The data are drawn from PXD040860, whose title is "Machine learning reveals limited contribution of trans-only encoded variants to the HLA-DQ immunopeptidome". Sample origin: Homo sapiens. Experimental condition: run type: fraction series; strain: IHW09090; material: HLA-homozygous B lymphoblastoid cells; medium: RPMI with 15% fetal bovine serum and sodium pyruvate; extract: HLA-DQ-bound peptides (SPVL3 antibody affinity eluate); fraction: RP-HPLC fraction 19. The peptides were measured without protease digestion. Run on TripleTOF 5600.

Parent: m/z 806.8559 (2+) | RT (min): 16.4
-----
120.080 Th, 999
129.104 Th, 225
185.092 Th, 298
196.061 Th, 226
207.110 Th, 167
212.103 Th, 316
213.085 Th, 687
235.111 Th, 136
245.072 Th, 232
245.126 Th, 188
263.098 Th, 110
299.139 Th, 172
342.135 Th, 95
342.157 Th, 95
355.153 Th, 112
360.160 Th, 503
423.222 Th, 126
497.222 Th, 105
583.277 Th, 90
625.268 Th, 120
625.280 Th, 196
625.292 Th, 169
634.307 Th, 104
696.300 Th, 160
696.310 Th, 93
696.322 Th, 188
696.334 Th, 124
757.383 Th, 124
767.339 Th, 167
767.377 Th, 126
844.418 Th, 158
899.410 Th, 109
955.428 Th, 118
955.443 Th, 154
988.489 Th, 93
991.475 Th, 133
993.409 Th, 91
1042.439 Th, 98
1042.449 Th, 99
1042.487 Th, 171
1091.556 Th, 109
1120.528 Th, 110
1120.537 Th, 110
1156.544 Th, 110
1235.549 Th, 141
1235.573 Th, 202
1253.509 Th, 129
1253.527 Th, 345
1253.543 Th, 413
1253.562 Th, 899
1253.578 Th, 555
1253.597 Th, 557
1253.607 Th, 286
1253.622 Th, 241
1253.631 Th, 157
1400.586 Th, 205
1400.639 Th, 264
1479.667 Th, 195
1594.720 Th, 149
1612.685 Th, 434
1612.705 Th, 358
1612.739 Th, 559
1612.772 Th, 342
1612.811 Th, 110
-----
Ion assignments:
120.080,imm. F
185.092,a2
213.085,b2
245.072,y2-H2O
360.160,b3
625.280,y5
696.322,y6
955.443,y9
1042.487,y10
1235.549,y12-H2O
1253.562,y12
1400.639,y13
1479.667,b14
Possible sequences:
#1 DPFPNSSTAAKSFED	99%
Modifications: none; Molecular formula: C70H101N17O27; Calculated monoisotopic mass: 1611.7053 Da; Explained intensity: 34%; Cleavages seen: 7 of 14; Source protein: Disintegrin and metalloproteinase domain-containing protein 17 (ADAM17, P78536); Residues: 780-794